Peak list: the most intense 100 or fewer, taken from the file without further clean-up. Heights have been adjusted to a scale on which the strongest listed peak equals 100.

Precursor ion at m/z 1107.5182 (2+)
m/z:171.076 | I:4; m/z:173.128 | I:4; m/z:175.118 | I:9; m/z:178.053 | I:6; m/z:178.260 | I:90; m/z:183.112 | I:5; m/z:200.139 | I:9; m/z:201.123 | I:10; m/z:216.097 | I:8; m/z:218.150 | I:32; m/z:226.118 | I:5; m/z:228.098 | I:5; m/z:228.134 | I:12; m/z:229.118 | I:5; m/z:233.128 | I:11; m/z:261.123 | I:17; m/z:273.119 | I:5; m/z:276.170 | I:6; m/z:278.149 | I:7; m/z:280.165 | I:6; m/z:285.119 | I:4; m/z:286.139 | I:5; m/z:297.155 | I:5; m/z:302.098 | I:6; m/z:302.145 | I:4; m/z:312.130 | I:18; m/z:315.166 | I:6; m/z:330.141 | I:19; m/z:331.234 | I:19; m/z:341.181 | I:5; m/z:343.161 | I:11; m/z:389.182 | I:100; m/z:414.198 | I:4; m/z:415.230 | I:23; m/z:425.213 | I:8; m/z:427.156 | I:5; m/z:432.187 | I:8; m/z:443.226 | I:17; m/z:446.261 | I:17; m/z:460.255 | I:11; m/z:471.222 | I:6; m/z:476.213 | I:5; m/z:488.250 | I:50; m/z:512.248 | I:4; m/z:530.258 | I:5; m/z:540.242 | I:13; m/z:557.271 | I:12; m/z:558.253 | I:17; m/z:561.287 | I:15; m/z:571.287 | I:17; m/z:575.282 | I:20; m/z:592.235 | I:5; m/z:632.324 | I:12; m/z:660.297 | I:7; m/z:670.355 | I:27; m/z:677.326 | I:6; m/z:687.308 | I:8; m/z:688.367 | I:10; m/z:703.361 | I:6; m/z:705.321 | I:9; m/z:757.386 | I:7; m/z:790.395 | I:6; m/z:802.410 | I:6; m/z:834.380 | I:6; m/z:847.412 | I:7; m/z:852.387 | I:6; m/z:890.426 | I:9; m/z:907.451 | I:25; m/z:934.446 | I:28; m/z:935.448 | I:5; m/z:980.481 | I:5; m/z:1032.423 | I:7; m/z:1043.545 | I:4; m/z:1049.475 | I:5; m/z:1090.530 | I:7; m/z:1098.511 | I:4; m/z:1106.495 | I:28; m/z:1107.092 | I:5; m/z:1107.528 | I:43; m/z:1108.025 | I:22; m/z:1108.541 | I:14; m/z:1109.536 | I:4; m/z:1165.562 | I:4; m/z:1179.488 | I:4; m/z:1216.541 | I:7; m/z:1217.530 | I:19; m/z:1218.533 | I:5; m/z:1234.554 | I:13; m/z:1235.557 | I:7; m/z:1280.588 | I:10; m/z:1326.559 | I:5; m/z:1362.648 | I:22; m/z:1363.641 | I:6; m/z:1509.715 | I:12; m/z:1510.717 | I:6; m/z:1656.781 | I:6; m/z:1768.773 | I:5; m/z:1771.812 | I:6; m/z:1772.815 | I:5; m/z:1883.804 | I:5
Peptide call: SGAGGIDFFKQGDSGSAADDLAK (0.99)
Formula: C94H144N26O36
Calculated monoisotopic mass: 2213.0237 Da
Interpreted peaks: [(218.150, "y2"), (934.446, "y10"), (415.230, "a6"), (1362.648, "y14"), (331.234, "y3"), (1217.530, "y13-NH3"), (330.141, "b5"), (312.130, "b5-H2O"), (443.226, "b6"), (446.261, "y4"), (558.253, "b7"), (561.287, "y5"), (540.242, "b7-H2O"), (1234.554, "y13"), (1509.715, "y15"), (228.134, "int GGI"), (632.324, "y6"), (343.161, "int GGID"), (201.123, "y2-NH3"), (1280.588, "b13"), (200.139, "y2-H2O"), (705.321, "b8"), (425.213, "b6-H2O"), (687.308, "b8-H2O"), (216.097, "b3"), (1216.541, "y13-H2O"), (847.412, "y9"), (1090.530, "b11-H2O"), (1235.557, "y13 13C"), (1510.717, "y15 13C"), (852.387, "b9"), (302.098, "int ADD"), (1363.641, "y14 13C"), (790.395, "y8"), (703.361, "y7"), (1771.812, "y17"), (834.380, "b9-H2O"), (677.326, "a8"), (1656.781, "y16"), (1049.475, "y11"), (286.139, "int GID"), (273.119, "b4"), (1772.815, "y17 13C"), (980.481, "b10"), (1218.533, "y13-NH3 13C"), (1883.804, "b20"), (530.258, "a7"), (935.448, "y10 13C"), (1768.773, "b19"), (1098.511, "p-H2O++"), (302.145, "a5"), (1165.562, "b12")]

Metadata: Digestion was done with trypsin. How were the spectra acquired? On Orbitrap Fusion Lumos, using HCD.